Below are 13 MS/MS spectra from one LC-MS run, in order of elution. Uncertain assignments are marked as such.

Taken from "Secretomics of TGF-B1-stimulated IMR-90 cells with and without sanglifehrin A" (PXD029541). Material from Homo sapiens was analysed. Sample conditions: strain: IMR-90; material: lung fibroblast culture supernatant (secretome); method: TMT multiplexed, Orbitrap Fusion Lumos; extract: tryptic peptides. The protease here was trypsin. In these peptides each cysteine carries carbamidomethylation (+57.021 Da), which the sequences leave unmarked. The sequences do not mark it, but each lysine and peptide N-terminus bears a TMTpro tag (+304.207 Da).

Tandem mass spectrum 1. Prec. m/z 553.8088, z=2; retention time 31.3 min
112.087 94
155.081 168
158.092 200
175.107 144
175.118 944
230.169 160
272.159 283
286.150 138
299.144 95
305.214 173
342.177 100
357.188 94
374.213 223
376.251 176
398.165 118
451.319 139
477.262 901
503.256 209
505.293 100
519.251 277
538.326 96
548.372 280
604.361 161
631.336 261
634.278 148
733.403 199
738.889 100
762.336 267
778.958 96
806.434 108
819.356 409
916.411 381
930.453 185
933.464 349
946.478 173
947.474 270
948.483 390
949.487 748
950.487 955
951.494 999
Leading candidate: ADLEAQR (40%)
Annotated peaks:
| m/z | ion |
|---|---|
| 112.087 | Imm-R-NH3 |
| 158.092 | y1-NH3 |
| 175.118 | y1 |
| 286.150 | y2-NH3 |
| 305.214 | whole tag |
| 357.188 | y3-NH3 |
| 374.213 | y3 |
| 376.251 | b1 |
| 503.256 | y4 |
| 604.361 | b3 |
| 733.403 | b4 |
Looks chimeric with: GDPGNPGQDSQER, charge 3, m/z 554.27; its peaks: b2 477.262, y4 519.251, b4 631.336, y5 634.278, y6 762.336, y7 819.356, y8 916.411

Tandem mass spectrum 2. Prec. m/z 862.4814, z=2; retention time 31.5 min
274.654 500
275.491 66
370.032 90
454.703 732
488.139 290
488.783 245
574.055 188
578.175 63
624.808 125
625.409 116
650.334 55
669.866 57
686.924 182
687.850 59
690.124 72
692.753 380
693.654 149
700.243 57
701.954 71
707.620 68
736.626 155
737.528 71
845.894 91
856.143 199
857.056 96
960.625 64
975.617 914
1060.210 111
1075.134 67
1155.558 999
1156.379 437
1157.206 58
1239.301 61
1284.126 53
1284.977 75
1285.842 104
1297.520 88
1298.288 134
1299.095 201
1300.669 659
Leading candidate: none found

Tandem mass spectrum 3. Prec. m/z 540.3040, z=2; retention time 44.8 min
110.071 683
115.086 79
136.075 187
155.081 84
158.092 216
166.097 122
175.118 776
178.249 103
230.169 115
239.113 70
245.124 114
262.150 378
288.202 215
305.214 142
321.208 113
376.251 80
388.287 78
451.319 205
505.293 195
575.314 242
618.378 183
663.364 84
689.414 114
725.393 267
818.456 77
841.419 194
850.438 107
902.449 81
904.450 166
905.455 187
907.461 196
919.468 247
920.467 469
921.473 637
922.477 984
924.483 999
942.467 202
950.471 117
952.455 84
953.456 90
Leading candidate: AELAESR (90%)
Annotated peaks:
| m/z | ion |
|---|---|
| 158.092 | y1-NH3 |
| 175.118 | y1 |
| 245.124 | y2-NH3 |
| 262.150 | y2 |
| 305.214 | whole tag |
| 376.251 | b1 |
| 505.293 | b2 |
| 575.314 | y5 |
| 618.378 | b3 |
| 689.414 | b4 |
| 818.456 | b5 |

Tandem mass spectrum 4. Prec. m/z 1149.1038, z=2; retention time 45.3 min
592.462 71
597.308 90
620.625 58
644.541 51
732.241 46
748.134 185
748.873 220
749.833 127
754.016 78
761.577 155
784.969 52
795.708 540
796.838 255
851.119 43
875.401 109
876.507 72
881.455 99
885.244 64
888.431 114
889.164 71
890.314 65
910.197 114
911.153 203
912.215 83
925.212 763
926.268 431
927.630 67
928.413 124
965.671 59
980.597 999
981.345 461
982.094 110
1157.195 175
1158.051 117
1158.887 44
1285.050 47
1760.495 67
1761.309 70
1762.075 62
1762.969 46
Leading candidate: none found

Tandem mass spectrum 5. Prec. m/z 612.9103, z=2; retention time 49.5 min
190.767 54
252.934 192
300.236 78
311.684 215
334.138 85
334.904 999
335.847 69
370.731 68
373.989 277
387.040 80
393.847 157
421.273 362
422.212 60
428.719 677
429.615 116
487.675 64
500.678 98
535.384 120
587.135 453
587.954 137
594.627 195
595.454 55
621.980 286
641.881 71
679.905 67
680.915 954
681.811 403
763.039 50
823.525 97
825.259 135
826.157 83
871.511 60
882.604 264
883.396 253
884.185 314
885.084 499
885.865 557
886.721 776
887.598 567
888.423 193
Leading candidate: no peptide assigned

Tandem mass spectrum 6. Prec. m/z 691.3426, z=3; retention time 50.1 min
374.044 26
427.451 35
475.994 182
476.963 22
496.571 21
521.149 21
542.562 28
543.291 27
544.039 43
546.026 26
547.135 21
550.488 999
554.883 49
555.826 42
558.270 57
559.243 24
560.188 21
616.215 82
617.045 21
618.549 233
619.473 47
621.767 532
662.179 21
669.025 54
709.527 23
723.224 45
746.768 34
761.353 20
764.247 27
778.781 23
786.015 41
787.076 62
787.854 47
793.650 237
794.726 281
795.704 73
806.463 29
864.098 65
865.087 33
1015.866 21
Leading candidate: no confident match

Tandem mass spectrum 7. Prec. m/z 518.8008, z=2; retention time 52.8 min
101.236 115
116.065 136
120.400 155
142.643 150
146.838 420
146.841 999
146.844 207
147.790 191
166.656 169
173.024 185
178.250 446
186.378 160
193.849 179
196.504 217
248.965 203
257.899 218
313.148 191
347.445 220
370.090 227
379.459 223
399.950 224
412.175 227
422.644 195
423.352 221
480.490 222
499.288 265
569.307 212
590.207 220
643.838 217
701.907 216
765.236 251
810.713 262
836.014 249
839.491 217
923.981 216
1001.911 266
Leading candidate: unknown

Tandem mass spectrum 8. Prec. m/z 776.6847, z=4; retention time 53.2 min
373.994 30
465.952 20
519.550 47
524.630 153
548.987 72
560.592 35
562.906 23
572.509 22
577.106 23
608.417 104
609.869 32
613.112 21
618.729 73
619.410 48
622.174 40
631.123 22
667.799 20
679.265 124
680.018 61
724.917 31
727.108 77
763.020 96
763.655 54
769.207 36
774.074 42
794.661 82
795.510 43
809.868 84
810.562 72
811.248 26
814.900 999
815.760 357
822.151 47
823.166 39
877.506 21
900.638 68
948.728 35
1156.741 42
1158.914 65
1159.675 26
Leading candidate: unassigned

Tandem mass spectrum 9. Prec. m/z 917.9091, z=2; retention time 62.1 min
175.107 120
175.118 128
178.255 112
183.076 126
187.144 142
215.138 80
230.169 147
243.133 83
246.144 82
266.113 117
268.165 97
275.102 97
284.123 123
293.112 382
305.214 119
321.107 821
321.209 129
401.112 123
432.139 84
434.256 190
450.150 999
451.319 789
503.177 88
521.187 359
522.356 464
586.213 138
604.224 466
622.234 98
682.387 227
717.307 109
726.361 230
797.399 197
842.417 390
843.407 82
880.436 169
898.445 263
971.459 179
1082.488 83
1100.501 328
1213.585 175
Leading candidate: no confident match

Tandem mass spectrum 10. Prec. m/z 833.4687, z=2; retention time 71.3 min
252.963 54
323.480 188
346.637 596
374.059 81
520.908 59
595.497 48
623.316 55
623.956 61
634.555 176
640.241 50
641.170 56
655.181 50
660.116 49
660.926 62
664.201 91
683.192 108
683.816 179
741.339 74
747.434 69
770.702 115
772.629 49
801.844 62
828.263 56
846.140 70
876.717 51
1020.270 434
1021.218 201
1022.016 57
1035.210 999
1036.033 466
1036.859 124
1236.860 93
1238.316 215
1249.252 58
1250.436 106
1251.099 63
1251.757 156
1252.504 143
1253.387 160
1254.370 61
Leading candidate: no confident match

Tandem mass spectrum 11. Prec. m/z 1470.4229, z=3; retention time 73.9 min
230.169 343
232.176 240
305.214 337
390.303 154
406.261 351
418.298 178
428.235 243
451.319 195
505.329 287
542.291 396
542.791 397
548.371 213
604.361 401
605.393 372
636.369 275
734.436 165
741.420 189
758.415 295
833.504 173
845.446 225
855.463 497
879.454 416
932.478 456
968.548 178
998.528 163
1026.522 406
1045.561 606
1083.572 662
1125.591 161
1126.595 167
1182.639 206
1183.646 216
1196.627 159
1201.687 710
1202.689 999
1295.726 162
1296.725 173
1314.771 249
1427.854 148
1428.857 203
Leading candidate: unidentified

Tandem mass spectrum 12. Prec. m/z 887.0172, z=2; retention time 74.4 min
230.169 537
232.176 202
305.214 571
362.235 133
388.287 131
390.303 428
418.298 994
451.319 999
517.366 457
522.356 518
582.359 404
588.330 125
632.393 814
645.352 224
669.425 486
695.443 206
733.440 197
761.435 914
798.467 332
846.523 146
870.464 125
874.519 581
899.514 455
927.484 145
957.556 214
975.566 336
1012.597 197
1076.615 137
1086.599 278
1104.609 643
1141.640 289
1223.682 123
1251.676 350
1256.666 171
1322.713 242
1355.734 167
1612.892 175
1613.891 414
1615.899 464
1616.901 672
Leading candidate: unassigned

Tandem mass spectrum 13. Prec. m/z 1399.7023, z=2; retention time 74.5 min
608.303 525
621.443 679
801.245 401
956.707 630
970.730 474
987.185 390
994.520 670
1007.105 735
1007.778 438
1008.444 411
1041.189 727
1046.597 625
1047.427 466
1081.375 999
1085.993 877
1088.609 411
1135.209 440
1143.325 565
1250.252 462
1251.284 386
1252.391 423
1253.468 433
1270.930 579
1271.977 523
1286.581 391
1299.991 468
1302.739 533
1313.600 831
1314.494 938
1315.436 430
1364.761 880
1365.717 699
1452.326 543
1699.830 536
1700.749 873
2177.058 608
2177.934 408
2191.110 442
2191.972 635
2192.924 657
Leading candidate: no reliable match